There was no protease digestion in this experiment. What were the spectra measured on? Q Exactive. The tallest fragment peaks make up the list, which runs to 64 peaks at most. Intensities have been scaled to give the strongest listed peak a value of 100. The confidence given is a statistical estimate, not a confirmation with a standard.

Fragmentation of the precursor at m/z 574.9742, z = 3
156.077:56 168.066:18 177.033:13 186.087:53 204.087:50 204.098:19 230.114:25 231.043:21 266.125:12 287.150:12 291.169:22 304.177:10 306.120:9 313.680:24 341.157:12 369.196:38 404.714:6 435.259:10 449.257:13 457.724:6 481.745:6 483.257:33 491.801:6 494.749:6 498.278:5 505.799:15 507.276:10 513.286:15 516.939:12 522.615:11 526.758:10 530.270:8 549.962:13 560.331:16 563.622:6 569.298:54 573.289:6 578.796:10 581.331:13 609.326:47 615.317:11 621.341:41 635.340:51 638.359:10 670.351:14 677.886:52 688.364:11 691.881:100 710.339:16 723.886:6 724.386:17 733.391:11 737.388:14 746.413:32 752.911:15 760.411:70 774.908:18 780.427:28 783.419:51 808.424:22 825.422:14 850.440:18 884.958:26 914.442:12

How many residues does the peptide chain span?
14 residues long.

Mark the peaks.
204.098 is y2 +QG | 341.157 is y3 +H | 733.391 is y12++ | 481.745 is b7++ | 530.270 is b8++ +P | 578.796 is b9++ +P | 635.340 is b10++ +I | 691.881 is b11++ +I | 760.411 is b12++ +H | 186.087 is y2-H2O | 724.386 is y12-H2O++ | 569.298 is p-NH3+++

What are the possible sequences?
KEDRRYNPPIIHQG [0.99]

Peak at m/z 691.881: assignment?
The ion at m/z 691.881 is b11++, corresponding to the first 11 residues (KEDRRYNPPII), charge 2+.

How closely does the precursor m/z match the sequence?
The calculated m/z is 574.9727, so the error is +2.7 ppm.